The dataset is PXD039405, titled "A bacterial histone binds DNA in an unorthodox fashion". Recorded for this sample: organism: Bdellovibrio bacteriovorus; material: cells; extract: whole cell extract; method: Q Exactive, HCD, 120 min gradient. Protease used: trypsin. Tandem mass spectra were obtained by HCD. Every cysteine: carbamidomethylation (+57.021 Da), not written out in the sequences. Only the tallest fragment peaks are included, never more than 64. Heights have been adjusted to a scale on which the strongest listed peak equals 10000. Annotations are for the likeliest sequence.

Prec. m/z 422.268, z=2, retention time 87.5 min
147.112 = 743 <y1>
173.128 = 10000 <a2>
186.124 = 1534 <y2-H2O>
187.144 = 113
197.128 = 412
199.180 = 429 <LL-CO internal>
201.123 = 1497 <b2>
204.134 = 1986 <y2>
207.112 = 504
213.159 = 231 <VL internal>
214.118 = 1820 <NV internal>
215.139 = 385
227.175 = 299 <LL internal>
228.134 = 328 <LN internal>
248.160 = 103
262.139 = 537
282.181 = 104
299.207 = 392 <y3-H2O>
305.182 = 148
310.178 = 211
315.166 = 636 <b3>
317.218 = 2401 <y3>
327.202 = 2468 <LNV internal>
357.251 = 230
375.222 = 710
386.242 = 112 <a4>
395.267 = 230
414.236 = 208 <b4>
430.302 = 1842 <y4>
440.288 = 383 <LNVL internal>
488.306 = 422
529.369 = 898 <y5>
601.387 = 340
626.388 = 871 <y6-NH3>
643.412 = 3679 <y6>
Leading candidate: SLNVLLGK
Match confidence: 0.99
Competing matches: nothing close
Calculated mass: 842.5226 Da
Matched intensity: 88%
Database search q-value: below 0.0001
Protein: O-linked GlcNAc transferase (B9G79_00515, A0A1Z3N3U7)
Organism: Bdellovibrio bacteriovorus
Measured neutral mass: 842.521 Da
Order not fixed by the main ion series: S1-L2